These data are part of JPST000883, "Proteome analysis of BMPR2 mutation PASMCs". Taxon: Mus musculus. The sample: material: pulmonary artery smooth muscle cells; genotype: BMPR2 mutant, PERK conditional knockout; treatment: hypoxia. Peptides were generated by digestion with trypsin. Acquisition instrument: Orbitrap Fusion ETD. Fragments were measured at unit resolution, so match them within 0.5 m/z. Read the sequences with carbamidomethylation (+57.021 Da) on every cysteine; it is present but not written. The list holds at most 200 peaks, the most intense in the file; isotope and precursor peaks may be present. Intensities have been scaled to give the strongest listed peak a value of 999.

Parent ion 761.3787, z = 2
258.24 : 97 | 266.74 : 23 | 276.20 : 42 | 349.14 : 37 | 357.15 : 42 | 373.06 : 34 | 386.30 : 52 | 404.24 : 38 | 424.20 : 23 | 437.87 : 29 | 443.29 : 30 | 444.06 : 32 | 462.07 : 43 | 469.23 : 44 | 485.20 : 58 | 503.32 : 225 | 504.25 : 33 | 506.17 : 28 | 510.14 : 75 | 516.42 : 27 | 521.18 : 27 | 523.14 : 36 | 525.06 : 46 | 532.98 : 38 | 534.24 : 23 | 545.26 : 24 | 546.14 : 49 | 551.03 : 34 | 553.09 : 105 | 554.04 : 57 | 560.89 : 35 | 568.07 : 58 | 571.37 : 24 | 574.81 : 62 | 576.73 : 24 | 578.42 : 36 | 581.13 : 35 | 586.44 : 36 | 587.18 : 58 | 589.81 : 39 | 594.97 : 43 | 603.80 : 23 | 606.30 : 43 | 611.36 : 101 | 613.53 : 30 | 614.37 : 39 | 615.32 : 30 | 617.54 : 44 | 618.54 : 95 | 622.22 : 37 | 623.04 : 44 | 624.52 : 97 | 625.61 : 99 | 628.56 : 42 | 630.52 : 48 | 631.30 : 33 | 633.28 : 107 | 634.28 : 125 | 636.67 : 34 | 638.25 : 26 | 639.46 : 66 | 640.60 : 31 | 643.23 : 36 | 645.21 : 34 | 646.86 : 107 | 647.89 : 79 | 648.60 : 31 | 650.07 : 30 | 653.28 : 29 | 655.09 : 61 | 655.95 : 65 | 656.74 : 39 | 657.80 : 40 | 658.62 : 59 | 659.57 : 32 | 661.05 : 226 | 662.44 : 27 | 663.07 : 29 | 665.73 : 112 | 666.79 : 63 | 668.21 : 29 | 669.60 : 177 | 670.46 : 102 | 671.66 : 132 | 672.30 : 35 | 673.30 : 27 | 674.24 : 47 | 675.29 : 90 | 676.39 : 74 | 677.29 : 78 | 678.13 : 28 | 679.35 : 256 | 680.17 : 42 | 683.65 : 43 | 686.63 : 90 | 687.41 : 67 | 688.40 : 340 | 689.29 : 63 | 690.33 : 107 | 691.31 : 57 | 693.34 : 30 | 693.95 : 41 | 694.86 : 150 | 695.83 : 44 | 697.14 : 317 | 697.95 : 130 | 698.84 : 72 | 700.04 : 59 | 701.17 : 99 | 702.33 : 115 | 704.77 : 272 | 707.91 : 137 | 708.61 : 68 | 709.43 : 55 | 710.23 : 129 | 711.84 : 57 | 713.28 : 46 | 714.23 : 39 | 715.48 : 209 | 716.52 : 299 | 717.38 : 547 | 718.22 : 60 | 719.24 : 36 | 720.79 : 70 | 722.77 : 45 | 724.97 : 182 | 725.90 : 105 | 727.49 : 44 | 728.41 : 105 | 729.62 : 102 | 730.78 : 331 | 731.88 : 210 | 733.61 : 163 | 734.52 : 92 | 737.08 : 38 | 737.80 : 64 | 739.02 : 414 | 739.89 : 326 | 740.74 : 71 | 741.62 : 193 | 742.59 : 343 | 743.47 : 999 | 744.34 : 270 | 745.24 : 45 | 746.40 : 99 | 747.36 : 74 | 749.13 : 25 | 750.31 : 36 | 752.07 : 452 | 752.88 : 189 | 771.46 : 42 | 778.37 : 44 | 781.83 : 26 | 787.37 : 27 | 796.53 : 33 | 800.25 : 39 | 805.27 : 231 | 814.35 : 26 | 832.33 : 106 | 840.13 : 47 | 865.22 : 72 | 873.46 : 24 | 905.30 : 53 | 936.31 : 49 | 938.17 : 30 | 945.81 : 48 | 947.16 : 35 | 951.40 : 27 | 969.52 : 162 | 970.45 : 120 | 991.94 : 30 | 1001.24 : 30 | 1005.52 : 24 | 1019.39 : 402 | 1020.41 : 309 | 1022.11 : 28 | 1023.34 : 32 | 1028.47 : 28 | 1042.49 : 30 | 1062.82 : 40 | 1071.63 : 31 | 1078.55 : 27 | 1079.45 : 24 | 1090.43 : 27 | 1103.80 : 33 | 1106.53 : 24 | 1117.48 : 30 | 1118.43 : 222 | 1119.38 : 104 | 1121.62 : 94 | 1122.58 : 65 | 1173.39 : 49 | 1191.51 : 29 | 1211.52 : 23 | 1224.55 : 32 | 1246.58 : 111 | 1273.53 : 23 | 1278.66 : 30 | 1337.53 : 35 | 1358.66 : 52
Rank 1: ALACHHDVDVKEK (0.99)
Modified residues: only the fixed ones
Chemical formula: C64H104N20O21S
Mass error: +1.5 ppm
Residues the ladder does not order: A1-C4, V8-D9
Peak labels:
y2: 276.20
y3: 404.24
y4: 503.32
y4 iso1: 504.25
b5: 553.09
b6-H2O: 672.30
b12 2+: 688.40
b6: 690.33
b6 iso1: 691.31
y6: 717.38
y6 iso1: 718.22
precursor-H2O 2+: 752.07
b7: 805.27
y7-H2O: 814.35
y7: 832.33
y8-H2O: 951.40
y8: 969.52
y8 iso1: 970.45
b9: 1019.39
b9 iso1: 1020.41
y9: 1106.53
b10: 1118.43
b10 iso1: 1119.38
b11: 1246.58